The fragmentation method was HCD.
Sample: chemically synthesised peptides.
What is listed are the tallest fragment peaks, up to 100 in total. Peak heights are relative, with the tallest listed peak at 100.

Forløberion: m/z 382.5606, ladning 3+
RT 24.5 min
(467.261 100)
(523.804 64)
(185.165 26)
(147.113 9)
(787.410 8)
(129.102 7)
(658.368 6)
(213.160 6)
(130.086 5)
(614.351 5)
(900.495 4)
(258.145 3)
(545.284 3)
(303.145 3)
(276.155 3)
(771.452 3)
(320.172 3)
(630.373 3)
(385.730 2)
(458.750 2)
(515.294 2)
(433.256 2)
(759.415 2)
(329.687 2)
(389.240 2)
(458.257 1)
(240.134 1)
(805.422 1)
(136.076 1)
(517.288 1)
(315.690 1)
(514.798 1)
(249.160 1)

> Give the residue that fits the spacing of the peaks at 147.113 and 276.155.
Gap of 129.042 observed, consistent with residue mass 129.043 for glutamate (E).

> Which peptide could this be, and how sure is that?
VLYRPQLEK
ID confidence: firm, 99%

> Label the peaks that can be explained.
y1+ at 147.113, y2+ at 276.155, y3+ at 389.240, y5+ at 614.351, y6++ at 385.730, y7++ at 467.261, y8++ at 523.804, b2+ at 213.160, y1-H2O+ at 129.102, y1-NH3+ at 130.086, y2-H2O+ at 258.145, y7-H2O++ at 458.257, y7-NH3++ at 458.750, y8-H2O++ at 514.798, b4-NH3+ at 515.294, a2+ at 185.165, internal-YR at 320.172, internal-LYR at 433.256, internal-YRPQ at 545.284, immonium Y at 136.076

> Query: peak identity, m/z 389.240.
The annotation at m/z 389.240 is y3+, which stands for the last 3 residues (LEK), charge 1+.

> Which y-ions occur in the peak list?
y1, y2, y3, y5, y6, y7 and y8.

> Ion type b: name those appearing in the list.
b2.